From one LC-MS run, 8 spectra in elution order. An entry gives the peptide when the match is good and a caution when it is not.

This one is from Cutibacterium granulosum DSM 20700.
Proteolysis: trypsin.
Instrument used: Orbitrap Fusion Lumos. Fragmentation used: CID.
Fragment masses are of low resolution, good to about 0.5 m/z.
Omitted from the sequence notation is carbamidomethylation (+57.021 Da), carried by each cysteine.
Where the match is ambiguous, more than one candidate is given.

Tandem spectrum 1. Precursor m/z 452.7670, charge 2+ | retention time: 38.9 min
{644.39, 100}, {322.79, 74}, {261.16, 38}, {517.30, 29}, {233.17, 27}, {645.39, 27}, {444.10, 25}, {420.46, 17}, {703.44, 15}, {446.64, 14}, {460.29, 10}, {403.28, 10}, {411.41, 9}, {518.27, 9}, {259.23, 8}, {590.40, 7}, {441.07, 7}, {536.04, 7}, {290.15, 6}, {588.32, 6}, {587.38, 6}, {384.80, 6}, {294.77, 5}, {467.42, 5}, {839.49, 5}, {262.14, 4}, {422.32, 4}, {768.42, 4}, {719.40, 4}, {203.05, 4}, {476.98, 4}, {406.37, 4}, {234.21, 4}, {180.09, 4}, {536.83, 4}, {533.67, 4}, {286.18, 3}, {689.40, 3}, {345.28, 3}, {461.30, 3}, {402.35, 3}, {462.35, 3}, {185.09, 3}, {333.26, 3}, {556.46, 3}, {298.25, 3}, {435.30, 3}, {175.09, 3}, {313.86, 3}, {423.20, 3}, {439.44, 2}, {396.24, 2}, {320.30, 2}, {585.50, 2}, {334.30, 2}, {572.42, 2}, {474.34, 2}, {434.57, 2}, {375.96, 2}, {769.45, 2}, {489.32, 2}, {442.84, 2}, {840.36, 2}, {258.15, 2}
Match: LFPTIASR (highly likely, 85%); another sequence or form (less likely, 15%)
Precursor mass error: +1.8 ppm; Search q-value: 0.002
Matched peaks:
644.39: y6
322.79: y6 2+
261.16: b2
233.17: a2
645.39: y6 iso1
444.10: p-H2O 2+
333.26: y3
175.09: y1
572.42: b5

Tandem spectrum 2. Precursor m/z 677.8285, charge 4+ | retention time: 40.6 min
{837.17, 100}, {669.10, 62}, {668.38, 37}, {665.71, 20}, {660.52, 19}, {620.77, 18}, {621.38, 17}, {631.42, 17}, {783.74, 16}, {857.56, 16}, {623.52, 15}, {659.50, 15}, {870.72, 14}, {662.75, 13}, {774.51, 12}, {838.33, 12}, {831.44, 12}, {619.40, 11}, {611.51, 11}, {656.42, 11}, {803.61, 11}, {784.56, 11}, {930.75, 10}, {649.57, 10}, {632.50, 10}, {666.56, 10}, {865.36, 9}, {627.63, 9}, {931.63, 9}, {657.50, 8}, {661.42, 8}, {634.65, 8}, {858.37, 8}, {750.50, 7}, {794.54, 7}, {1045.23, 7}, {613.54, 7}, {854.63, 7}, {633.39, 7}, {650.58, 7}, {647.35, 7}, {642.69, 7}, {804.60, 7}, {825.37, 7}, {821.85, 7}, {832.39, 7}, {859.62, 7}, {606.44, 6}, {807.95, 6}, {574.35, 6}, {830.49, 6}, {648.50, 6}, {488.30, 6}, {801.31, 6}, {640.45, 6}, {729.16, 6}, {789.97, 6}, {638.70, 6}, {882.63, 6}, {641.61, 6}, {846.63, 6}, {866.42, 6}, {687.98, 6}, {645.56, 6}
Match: unidentified

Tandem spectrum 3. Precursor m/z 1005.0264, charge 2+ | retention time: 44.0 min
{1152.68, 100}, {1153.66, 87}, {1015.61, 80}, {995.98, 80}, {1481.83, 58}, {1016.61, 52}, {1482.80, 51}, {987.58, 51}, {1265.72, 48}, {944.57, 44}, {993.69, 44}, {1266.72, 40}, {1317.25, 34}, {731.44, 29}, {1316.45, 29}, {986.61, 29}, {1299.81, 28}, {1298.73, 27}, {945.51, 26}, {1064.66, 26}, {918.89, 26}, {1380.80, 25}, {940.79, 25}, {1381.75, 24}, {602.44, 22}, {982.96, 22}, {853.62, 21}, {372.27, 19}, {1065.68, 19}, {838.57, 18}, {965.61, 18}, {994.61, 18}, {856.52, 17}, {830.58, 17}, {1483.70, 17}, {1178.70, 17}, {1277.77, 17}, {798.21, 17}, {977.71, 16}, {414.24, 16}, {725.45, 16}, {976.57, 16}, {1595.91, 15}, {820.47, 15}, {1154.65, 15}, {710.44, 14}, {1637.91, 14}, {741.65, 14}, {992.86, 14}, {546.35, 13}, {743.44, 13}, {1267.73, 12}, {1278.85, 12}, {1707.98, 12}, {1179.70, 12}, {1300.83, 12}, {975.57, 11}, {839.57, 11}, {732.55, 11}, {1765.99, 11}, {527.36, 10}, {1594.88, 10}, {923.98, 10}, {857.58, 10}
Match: unidentified

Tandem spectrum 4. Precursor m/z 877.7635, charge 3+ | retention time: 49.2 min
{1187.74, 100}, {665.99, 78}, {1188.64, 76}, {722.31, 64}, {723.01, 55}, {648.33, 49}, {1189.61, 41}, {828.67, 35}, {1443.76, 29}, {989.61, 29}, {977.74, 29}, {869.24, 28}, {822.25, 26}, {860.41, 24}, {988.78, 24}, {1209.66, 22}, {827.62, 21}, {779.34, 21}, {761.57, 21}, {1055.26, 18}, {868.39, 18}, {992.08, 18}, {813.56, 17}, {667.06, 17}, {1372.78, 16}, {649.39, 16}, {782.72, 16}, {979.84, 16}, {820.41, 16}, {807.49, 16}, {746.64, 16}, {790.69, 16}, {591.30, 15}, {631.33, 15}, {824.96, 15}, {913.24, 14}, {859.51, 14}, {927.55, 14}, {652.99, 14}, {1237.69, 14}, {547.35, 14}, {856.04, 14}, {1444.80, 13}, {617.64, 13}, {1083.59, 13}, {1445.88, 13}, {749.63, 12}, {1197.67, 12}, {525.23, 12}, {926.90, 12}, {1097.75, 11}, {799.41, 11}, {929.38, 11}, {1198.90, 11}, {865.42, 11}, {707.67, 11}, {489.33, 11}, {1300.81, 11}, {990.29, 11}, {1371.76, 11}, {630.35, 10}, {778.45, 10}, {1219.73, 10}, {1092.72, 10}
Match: no reliable match

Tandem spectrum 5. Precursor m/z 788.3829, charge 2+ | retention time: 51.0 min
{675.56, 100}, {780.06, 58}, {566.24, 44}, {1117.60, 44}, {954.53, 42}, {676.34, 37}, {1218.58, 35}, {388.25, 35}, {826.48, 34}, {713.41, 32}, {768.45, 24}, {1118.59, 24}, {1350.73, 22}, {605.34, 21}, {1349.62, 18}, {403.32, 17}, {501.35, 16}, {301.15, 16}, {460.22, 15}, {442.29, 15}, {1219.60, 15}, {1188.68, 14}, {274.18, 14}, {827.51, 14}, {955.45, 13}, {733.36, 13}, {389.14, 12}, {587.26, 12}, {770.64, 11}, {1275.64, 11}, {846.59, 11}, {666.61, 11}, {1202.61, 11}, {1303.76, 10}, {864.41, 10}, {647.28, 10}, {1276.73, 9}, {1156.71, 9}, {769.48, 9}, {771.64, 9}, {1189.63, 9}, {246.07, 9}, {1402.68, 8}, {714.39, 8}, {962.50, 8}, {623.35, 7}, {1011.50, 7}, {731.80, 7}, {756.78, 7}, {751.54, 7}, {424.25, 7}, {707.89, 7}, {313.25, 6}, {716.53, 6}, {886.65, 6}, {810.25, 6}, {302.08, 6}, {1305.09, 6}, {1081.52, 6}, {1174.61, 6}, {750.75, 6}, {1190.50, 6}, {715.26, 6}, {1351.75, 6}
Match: none found

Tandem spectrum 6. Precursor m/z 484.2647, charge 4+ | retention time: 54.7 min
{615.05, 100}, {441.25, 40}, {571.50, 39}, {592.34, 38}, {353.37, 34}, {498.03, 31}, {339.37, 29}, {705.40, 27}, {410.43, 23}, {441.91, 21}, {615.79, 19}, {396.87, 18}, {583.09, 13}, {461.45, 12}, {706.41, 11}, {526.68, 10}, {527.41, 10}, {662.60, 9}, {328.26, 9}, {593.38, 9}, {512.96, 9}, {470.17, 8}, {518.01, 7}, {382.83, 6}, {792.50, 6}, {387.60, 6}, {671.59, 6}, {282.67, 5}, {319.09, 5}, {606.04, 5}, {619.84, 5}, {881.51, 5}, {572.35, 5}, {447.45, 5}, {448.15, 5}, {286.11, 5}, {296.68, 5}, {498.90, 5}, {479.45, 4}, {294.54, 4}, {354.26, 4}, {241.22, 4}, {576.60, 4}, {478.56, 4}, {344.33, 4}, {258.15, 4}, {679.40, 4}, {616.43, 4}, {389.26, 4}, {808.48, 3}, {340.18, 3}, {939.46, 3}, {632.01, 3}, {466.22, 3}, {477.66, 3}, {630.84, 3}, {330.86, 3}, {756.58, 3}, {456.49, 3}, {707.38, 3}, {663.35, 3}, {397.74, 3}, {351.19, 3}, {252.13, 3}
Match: no reliable match

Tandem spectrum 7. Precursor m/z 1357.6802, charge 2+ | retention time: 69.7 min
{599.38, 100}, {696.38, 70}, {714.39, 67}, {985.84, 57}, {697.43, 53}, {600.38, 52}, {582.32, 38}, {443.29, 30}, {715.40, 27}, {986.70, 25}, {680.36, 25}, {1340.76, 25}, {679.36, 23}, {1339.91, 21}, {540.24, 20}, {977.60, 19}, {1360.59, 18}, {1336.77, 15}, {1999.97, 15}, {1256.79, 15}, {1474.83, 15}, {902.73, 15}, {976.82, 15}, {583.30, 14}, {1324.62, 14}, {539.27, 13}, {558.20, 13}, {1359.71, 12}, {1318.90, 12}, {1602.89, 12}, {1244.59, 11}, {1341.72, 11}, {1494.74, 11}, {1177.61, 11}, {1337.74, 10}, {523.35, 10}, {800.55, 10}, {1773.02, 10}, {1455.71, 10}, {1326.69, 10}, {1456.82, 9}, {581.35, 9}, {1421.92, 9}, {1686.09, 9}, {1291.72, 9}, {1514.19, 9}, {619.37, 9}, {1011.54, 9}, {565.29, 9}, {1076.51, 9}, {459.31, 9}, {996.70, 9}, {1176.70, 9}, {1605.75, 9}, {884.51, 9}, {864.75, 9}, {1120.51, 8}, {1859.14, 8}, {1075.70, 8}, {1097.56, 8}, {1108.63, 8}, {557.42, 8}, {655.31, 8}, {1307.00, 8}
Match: no peptide assigned

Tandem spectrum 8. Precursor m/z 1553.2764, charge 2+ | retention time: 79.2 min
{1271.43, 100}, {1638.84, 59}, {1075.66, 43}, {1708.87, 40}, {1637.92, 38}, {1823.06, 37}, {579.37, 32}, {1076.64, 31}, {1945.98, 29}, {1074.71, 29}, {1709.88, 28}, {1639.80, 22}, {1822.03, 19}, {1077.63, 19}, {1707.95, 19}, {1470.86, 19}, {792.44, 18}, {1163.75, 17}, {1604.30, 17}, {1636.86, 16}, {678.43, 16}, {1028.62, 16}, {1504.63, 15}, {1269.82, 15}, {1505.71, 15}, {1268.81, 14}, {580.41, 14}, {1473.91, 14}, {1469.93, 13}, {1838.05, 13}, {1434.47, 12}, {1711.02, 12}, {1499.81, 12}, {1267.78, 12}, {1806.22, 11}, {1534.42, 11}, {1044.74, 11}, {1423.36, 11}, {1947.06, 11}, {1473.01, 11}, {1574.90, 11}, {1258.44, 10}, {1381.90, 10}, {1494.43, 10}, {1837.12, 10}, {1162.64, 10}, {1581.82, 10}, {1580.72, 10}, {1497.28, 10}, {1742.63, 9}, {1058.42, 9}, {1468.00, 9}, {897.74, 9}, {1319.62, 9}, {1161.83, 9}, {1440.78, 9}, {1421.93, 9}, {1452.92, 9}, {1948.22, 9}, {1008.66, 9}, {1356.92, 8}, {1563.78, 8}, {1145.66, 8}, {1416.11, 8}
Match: not identified